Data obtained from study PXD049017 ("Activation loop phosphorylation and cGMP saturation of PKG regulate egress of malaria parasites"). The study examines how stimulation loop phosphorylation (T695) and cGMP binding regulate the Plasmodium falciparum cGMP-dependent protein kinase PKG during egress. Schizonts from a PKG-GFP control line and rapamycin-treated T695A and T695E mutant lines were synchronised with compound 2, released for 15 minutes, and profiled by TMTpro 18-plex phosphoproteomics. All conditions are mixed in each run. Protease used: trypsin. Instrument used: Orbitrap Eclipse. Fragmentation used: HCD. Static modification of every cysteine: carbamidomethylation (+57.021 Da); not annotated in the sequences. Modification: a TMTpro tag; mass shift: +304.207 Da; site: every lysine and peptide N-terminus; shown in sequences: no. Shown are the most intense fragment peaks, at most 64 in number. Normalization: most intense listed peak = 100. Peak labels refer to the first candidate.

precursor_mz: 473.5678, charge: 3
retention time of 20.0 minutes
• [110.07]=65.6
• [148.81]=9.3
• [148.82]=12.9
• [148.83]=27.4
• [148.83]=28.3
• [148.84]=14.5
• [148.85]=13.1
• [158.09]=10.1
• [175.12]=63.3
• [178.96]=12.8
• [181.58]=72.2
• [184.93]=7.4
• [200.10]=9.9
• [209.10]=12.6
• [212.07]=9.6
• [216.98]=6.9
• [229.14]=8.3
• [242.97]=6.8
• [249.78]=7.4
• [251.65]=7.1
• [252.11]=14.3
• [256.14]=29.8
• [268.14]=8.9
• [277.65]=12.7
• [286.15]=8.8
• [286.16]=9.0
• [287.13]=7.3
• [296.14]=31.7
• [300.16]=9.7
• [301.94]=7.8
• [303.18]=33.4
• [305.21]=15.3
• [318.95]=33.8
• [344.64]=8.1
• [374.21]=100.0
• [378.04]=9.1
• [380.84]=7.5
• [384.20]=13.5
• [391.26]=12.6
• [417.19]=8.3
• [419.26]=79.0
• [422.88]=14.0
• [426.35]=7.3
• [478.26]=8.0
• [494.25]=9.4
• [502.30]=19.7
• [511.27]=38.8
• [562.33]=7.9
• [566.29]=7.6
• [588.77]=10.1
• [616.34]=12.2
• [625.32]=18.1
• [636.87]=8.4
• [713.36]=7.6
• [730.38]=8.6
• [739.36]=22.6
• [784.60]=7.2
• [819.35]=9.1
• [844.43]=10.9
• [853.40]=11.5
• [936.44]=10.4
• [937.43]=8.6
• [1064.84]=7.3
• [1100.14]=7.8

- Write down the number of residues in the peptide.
  9 residues in total.

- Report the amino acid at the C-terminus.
  Arginine, R.

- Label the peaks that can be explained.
  110.07: imm H
158.09: y(1)-NH3
175.12: y(1)
200.10: internal-AQ
209.10: internal-HA
252.11: internal-NH
256.14: y(4) 2+
286.15: y(2)-NH3
303.18: y(2)
305.21: intact tag
374.21: y(3)
391.26: a(1)
419.26: b(1)
494.25: y(4)-NH3
502.30: b(2)-CH4SO
511.27: y(4)
566.29: b(2)
616.34: b(3)-CH4SO
625.32: y(5)
730.38: b(4)-CH4SO
739.36: y(6)
844.43: b(5)-CH4SO
853.40: y(7)
936.44: y(8)-CH4SO

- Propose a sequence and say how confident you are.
  NM[+15.9949]NNNHAQR
Est. probability: 99%

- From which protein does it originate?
  Rhoptry neck protein 4 (PF3D7_1116000, Q8IIK5), residues 715 to 723.